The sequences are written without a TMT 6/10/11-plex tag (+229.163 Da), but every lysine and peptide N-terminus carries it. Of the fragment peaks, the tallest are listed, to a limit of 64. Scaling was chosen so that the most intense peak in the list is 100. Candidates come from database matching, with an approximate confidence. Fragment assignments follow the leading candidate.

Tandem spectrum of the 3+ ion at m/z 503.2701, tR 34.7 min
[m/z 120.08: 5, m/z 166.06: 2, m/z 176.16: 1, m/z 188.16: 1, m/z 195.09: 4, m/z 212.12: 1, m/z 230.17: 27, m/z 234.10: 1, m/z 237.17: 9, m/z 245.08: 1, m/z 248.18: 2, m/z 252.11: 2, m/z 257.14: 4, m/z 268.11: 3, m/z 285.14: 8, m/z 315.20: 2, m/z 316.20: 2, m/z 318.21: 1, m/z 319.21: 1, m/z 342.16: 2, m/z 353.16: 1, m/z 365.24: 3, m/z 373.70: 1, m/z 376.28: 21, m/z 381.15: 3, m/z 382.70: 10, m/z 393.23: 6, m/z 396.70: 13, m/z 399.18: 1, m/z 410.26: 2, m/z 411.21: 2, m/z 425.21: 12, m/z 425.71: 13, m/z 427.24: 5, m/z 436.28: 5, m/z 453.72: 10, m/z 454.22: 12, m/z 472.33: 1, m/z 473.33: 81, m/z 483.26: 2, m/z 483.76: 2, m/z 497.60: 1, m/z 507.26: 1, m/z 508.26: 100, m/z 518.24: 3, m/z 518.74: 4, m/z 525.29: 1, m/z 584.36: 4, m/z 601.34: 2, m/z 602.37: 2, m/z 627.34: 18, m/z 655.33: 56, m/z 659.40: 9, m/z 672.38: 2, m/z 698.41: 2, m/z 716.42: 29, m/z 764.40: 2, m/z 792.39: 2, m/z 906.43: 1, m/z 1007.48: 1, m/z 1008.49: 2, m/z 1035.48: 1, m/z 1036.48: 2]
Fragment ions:
| m/z | ion |
|---|---|
| 120.08 | imm(F) |
| 195.09 | int HG |
| 230.17 | tag ion |
| 237.17 | y2²⁺ |
| 252.11 | int HGG |
| 257.14 | int FH-CO |
| 285.14 | int FH |
| 342.16 | int FHG |
| 365.24 | a1 |
| 376.28 | y1 |
| 381.15 | int HGGE |
| 393.23 | b1 |
| 396.70 | b4²⁺ |
| 399.18 | int FHGG |
| 425.21 | b5²⁺ |
| 425.71 | b5²⁺ 13C |
| 427.24 | y6²⁺ |
| 453.72 | b6²⁺ |
| 454.22 | b6²⁺ 13C |
| 473.33 | y2 |
| 508.26 | b2 |
| 518.24 | b7²⁺ |
| 584.36 | y3-H2O |
| 602.37 | y3 |
| 627.34 | a3 |
| 655.33 | b3 |
| 659.40 | y4 |
| 698.41 | y5-H2O |
| 716.42 | y5 |
| 764.40 | a4 |
| 792.39 | b4 |
| 906.43 | b6 |
| 1007.48 | a7 |
| 1035.48 | b7 |
Candidates:
* YDFHGGEPK (99%)
PTMs: only the fixed ones | Chemical formula: C64[13C]8H104N14[15N]2O19 | Precursor error: +0.8 ppm | Explained intensity: 89% | Backbone bonds with an ion: 8 of 8 | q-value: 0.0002 | Species: Drosophila melanogaster | Order not fixed by the main ion series: none

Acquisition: The sample was prepared from Drosophila melanogaster. Sample conditions: run type: fraction series; strain: w1118; material: thorax (skeletal muscle), male; mixed conditions: age 1 week and 8 weeks; fraction: 15. Protein cleavage by trypsin. Tandem mass spectra were obtained on Orbitrap Fusion by means of HCD fragmentation.